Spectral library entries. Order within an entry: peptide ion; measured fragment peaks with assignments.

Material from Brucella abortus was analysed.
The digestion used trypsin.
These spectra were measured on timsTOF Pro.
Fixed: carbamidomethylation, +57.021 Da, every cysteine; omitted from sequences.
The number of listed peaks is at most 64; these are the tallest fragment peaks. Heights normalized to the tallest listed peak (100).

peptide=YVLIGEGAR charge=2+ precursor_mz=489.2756
mz = 715.411; rel_int = 100; ann = y7 | mz = 602.325; rel_int = 53; ann = y6 |
mz = 263.139; rel_int = 10; ann = b2 | mz = 235.146; rel_int = 9; ann = a2 |
mz = 814.478; rel_int = 9; ann = y8 | mz = 698.387; rel_int = 6; ann = y7-NH3 |
mz = 376.222; rel_int = 5; ann = b3 | mz = 603.345; rel_int = 3 |
mz = 432.219; rel_int = 3; ann = y4 | mz = 473.216; rel_int = 3 |
mz = 303.173; rel_int = 3 | mz = 472.214; rel_int = 2; ann = y5-NH3 |
mz = 715.447; rel_int = 2 | mz = 413.808; rel_int = 2 |
mz = 584.297; rel_int = 2 | mz = 466.769; rel_int = 2 |
mz = 446.253; rel_int = 2 | mz = 199.179; rel_int = 2 |
mz = 726.392; rel_int = 2 | mz = 454.210; rel_int = 2 |
mz = 306.659; rel_int = 2 | mz = 317.180; rel_int = 2 |
mz = 448.219; rel_int = 2 | mz = 252.104; rel_int = 1 |
mz = 433.217; rel_int = 1 | mz = 349.065; rel_int = 1 |
mz = 438.274; rel_int = 1 | mz = 315.130; rel_int = 1; ann = internal GEGA |
mz = 382.693; rel_int = 1 | mz = 524.251; rel_int = 1 |
mz = 738.353; rel_int = 1 | mz = 630.361; rel_int = 1 |
mz = 716.376; rel_int = 1 | mz = 446.223; rel_int = 1 |
mz = 481.269; rel_int = 1 | mz = 495.262; rel_int = 1 |
mz = 624.368; rel_int = 1 | mz = 287.131; rel_int = 1 |
mz = 298.213; rel_int = 1 | mz = 718.399; rel_int = 1 |
mz = 573.306; rel_int = 1 | mz = 332.156; rel_int = 1 |
mz = 585.281; rel_int = 1 | mz = 697.380; rel_int = 1 |
mz = 436.185; rel_int = 1 | mz = 303.208; rel_int = 1
Assignment confidence: 99%

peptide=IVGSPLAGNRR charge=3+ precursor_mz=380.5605
mz = 669.377; rel_int = 100; ann = y6-NH3 | mz = 556.298; rel_int = 73; ann = y5-NH3 |
mz = 783.461; rel_int = 64; ann = y7 | mz = 392.233; rel_int = 64; ann = y7(2+) |
mz = 485.258; rel_int = 43; ann = y4-NH3 | mz = 464.255; rel_int = 35; ann = y9(2+) |
mz = 766.447; rel_int = 30 | mz = 254.161; rel_int = 27 |
mz = 445.265; rel_int = 25; ann = y3 | mz = 837.417; rel_int = 23 |
mz = 530.303; rel_int = 22 | mz = 502.286; rel_int = 22; ann = y4 |
mz = 219.074; rel_int = 20 | mz = 573.306; rel_int = 20 |
mz = 371.225; rel_int = 18 | mz = 391.187; rel_int = 17 |
mz = 634.339; rel_int = 17 | mz = 287.163; rel_int = 17; ann = y5(2+) |
mz = 332.171; rel_int = 16 | mz = 399.205; rel_int = 16 |
mz = 783.465; rel_int = 16 | mz = 426.231; rel_int = 15 |
mz = 436.247; rel_int = 15; ann = b5-H2O | mz = 496.267; rel_int = 15 |
mz = 328.168; rel_int = 15 | mz = 574.334; rel_int = 15 |
mz = 420.740; rel_int = 15 | mz = 512.311; rel_int = 15 |
mz = 400.215; rel_int = 14 | mz = 390.236; rel_int = 14 |
mz = 573.321; rel_int = 14; ann = y5 | mz = 512.297; rel_int = 13 |
mz = 523.236; rel_int = 13 | mz = 562.314; rel_int = 13 |
mz = 598.332; rel_int = 13 | mz = 226.121; rel_int = 13 |
mz = 327.850; rel_int = 13 | mz = 460.261; rel_int = 13 |
mz = 636.323; rel_int = 13 | mz = 408.222; rel_int = 13 |
mz = 680.369; rel_int = 13 | mz = 357.161; rel_int = 12 |
mz = 613.366; rel_int = 12 | mz = 609.360; rel_int = 12 |
mz = 503.280; rel_int = 12 | mz = 245.168; rel_int = 12 |
mz = 266.880; rel_int = 12 | mz = 478.228; rel_int = 11 |
mz = 767.420; rel_int = 11 | mz = 928.516; rel_int = 11 |
mz = 211.150; rel_int = 11 | mz = 237.102; rel_int = 11 |
mz = 274.013; rel_int = 10 | mz = 513.294; rel_int = 10 |
mz = 513.793; rel_int = 10; ann = y10(2+) | mz = 531.290; rel_int = 10 |
mz = 910.491; rel_int = 10; ann = y9-NH3 | mz = 539.270; rel_int = 9 |
mz = 400.196; rel_int = 9 | mz = 451.729; rel_int = 9 |
mz = 488.284; rel_int = 9 | mz = 644.386; rel_int = 9 |
mz = 867.486; rel_int = 9 | mz = 521.257; rel_int = 9
Assignment confidence: 99%

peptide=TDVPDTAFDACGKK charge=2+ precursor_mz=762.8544
mz = 1209.558; rel_int = 100; ann = y11 | mz = 1524.701; rel_int = 21; ann = precursor |
mz = 1308.628; rel_int = 16; ann = y12 | mz = 896.431; rel_int = 11; ann = y8 |
mz = 1112.505; rel_int = 8; ann = y10 | mz = 596.279; rel_int = 7; ann = y11-H2O(2+) |
mz = 316.149; rel_int = 5; ann = b3 | mz = 997.484; rel_int = 4; ann = y9 |
mz = 825.394; rel_int = 4; ann = y7 | mz = 217.081; rel_int = 4; ann = b2 |
mz = 678.328; rel_int = 3; ann = y6 | mz = 332.230; rel_int = 2; ann = y3 |
mz = 288.157; rel_int = 2; ann = a3 | mz = 764.858; rel_int = 2 |
mz = 753.862; rel_int = 2; ann = precursor-H2O(2+) | mz = 999.479; rel_int = 2 |
mz = 298.142; rel_int = 2; ann = b3-H2O | mz = 563.305; rel_int = 2; ann = y5 |
mz = 341.152; rel_int = 2 | mz = 630.226; rel_int = 2 |
mz = 367.160; rel_int = 1 | mz = 1209.510; rel_int = 1 |
mz = 565.224; rel_int = 1 | mz = 1064.451; rel_int = 1 |
mz = 825.416; rel_int = 1 | mz = 466.232; rel_int = 1 |
mz = 604.776; rel_int = 1 | mz = 643.353; rel_int = 1 |
mz = 708.852; rel_int = 1 | mz = 648.275; rel_int = 1 |
mz = 828.390; rel_int = 1 | mz = 562.247; rel_int = 1 |
mz = 270.147; rel_int = 1 | mz = 385.170; rel_int = 1; ann = internal PDTA |
mz = 847.380; rel_int = 1; ann = b8 | mz = 501.019; rel_int = 1 |
mz = 605.758; rel_int = 1 | mz = 513.208; rel_int = 1 |
mz = 638.742; rel_int = 1 | mz = 662.341; rel_int = 1 |
mz = 825.358; rel_int = 1 | mz = 564.291; rel_int = 1 |
mz = 499.242; rel_int = 1; ann = y9(2+) | mz = 563.287; rel_int = 1 |
mz = 288.165; rel_int = 1 | mz = 499.751; rel_int = 1
Assignment confidence: 99%

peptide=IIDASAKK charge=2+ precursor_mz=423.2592
mz = 619.342; rel_int = 100; ann = y6 | mz = 732.424; rel_int = 43; ann = y7 |
mz = 369.175; rel_int = 25 | mz = 504.312; rel_int = 24; ann = y5 |
mz = 844.469; rel_int = 22 | mz = 460.252; rel_int = 20 |
mz = 572.287; rel_int = 19 | mz = 327.132; rel_int = 16 |
mz = 734.431; rel_int = 16 | mz = 274.098; rel_int = 15 |
mz = 345.220; rel_int = 13 | mz = 688.364; rel_int = 13 |
mz = 449.130; rel_int = 12 | mz = 700.326; rel_int = 12 |
mz = 275.208; rel_int = 10; ann = y2 | mz = 619.364; rel_int = 10 |
mz = 341.131; rel_int = 10 | mz = 433.282; rel_int = 9; ann = y4 |
mz = 345.229; rel_int = 9 | mz = 309.625; rel_int = 9 |
mz = 618.374; rel_int = 9 | mz = 589.327; rel_int = 9 |
mz = 446.233; rel_int = 9 | mz = 392.727; rel_int = 9 |
mz = 350.679; rel_int = 8 | mz = 440.217; rel_int = 8 |
mz = 589.294; rel_int = 8 | mz = 411.248; rel_int = 8 |
mz = 714.356; rel_int = 8 | mz = 414.730; rel_int = 8 |
mz = 415.267; rel_int = 8; ann = y4-H2O | mz = 633.340; rel_int = 8 |
mz = 717.362; rel_int = 8 | mz = 430.163; rel_int = 8 |
mz = 416.300; rel_int = 8 | mz = 288.205; rel_int = 7 |
mz = 324.116; rel_int = 7 | mz = 401.724; rel_int = 7 |
mz = 334.640; rel_int = 7 | mz = 475.219; rel_int = 7 |
mz = 675.355; rel_int = 7 | mz = 305.169; rel_int = 7 |
mz = 571.306; rel_int = 7; ann = b6 | mz = 303.203; rel_int = 6 |
mz = 335.118; rel_int = 6 | mz = 254.155; rel_int = 6 |
mz = 294.142; rel_int = 6 | mz = 414.208; rel_int = 6 |
mz = 670.349; rel_int = 6 | mz = 468.217; rel_int = 6 |
mz = 253.164; rel_int = 6 | mz = 256.095; rel_int = 6 |
mz = 407.231; rel_int = 6 | mz = 414.140; rel_int = 6 |
mz = 486.271; rel_int = 6 | mz = 531.283; rel_int = 6 |
mz = 575.275; rel_int = 6 | mz = 588.334; rel_int = 6 |
mz = 598.359; rel_int = 6 | mz = 404.258; rel_int = 6 |
mz = 429.192; rel_int = 6 | mz = 495.294; rel_int = 6 |
mz = 591.296; rel_int = 6 | mz = 717.390; rel_int = 6
Assignment confidence: 99%

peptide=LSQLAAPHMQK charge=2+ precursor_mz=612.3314
mz = 640.320; rel_int = 100; ann = y5 | mz = 782.399; rel_int = 72; ann = y7 |
mz = 711.361; rel_int = 56; ann = y6 | mz = 1005.517; rel_int = 55 |
mz = 406.211; rel_int = 33; ann = y3 | mz = 503.260; rel_int = 31 |
mz = 442.269; rel_int = 24; ann = b4 | mz = 895.480; rel_int = 20; ann = y8 |
mz = 543.258; rel_int = 19 | mz = 782.425; rel_int = 17 |
mz = 584.340; rel_int = 13; ann = b6 | mz = 400.216; rel_int = 13; ann = internal SQLA |
mz = 329.176; rel_int = 12 | mz = 555.794; rel_int = 12; ann = y10(2+) |
mz = 369.249; rel_int = 11 | mz = 508.241; rel_int = 11 |
mz = 469.296; rel_int = 11 | mz = 693.367; rel_int = 10 |
mz = 259.150; rel_int = 9 | mz = 539.770; rel_int = 9 |
mz = 355.198; rel_int = 8 | mz = 566.329; rel_int = 8; ann = b6-H2O |
mz = 1007.542; rel_int = 8 | mz = 296.160; rel_int = 8 |
mz = 471.256; rel_int = 8 | mz = 243.156; rel_int = 8 |
mz = 329.185; rel_int = 8; ann = b3 | mz = 594.322; rel_int = 8 |
mz = 623.323; rel_int = 7 | mz = 301.190; rel_int = 7; ann = a3 |
mz = 895.503; rel_int = 7 | mz = 814.462; rel_int = 7 |
mz = 396.177; rel_int = 7 | mz = 898.489; rel_int = 7 |
mz = 283.179; rel_int = 7 | mz = 392.730; rel_int = 7 |
mz = 216.095; rel_int = 7 | mz = 379.154; rel_int = 7 |
mz = 410.205; rel_int = 7 | mz = 466.280; rel_int = 7 |
mz = 604.316; rel_int = 7 | mz = 341.175; rel_int = 6 |
mz = 512.777; rel_int = 6; ann = y9(2+) iso1 | mz = 306.160; rel_int = 6 |
mz = 485.803; rel_int = 6 | mz = 512.275; rel_int = 6; ann = y9(2+) |
mz = 516.827; rel_int = 6 | mz = 347.174; rel_int = 6 |
mz = 408.203; rel_int = 6 | mz = 503.287; rel_int = 6 |
mz = 436.218; rel_int = 6 | mz = 354.166; rel_int = 6 |
mz = 382.216; rel_int = 6 | mz = 861.368; rel_int = 6 |
mz = 897.493; rel_int = 6 | mz = 989.484; rel_int = 6 |
mz = 242.150; rel_int = 6; ann = internal QL | mz = 567.316; rel_int = 6; ann = b6-NH3 |
mz = 379.222; rel_int = 5 | mz = 547.279; rel_int = 5; ann = y10-NH3(2+) |
mz = 562.280; rel_int = 5 | mz = 622.336; rel_int = 5 |
mz = 432.235; rel_int = 5 | mz = 556.367; rel_int = 5
Assignment confidence: 99%

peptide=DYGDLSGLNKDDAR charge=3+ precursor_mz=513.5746
mz = 1260.622; rel_int = 100; ann = y12 | mz = 975.485; rel_int = 34; ann = y9 |
mz = 251.102; rel_int = 31; ann = a2 | mz = 888.453; rel_int = 23; ann = y8 |
mz = 488.246; rel_int = 22; ann = y9(2+) | mz = 1435.689; rel_int = 20 |
mz = 545.289; rel_int = 15; ann = y10(2+) iso1 | mz = 246.156; rel_int = 13; ann = y2 |
mz = 544.786; rel_int = 12; ann = y10(2+) | mz = 602.302; rel_int = 10; ann = y11(2+) |
mz = 604.303; rel_int = 9; ann = y5 | mz = 476.209; rel_int = 9; ann = y4 |
mz = 1015.464; rel_int = 8 | mz = 355.161; rel_int = 7 |
mz = 831.432; rel_int = 6; ann = y7 | mz = 373.172; rel_int = 4; ann = internal GDLS |
mz = 622.308; rel_int = 4 | mz = 361.183; rel_int = 3; ann = y3 |
mz = 900.442; rel_int = 3 | mz = 536.274; rel_int = 3; ann = y10-NH3(2+) |
mz = 593.794; rel_int = 3; ann = y11-NH3(2+) | mz = 251.092; rel_int = 3 |
mz = 515.286; rel_int = 3 | mz = 643.294; rel_int = 3 |
mz = 385.179; rel_int = 3 | mz = 206.085; rel_int = 3 |
mz = 717.339; rel_int = 3 | mz = 359.678; rel_int = 2; ann = y6(2+) |
mz = 336.117; rel_int = 2; ann = b3 | mz = 958.457; rel_int = 2; ann = y9-NH3 |
mz = 814.398; rel_int = 2; ann = y7-NH3 | mz = 480.241; rel_int = 2 |
mz = 729.323; rel_int = 2 | mz = 436.220; rel_int = 2; ann = y8-NH3(2+) |
mz = 593.256; rel_int = 2 | mz = 318.111; rel_int = 2; ann = b3-H2O |
mz = 546.299; rel_int = 2 | mz = 328.153; rel_int = 2 |
mz = 712.850; rel_int = 2 | mz = 444.218; rel_int = 2 |
mz = 587.286; rel_int = 2 | mz = 684.300; rel_int = 2 |
mz = 701.324; rel_int = 2; ann = y6-NH3 | mz = 443.881; rel_int = 1 |
mz = 203.062; rel_int = 1 | mz = 367.169; rel_int = 1 |
mz = 636.300; rel_int = 1 | mz = 431.837; rel_int = 1 |
mz = 229.115; rel_int = 1 | mz = 229.127; rel_int = 1; ann = y2-NH3 |
mz = 709.341; rel_int = 1 | mz = 402.195; rel_int = 1 |
mz = 507.573; rel_int = 1; ann = precursor-H2O(3+) | mz = 579.796; rel_int = 1 |
mz = 545.802; rel_int = 1 | mz = 416.218; rel_int = 1; ann = y7(2+) |
mz = 587.268; rel_int = 1 | mz = 261.085; rel_int = 1; ann = b2-H2O |
mz = 543.286; rel_int = 1 | mz = 622.328; rel_int = 1 |
mz = 460.223; rel_int = 1 | mz = 603.390; rel_int = 1 |
mz = 407.710; rel_int = 1; ann = y7-NH3(2+) | mz = 502.562; rel_int = 1
Assignment confidence: 99%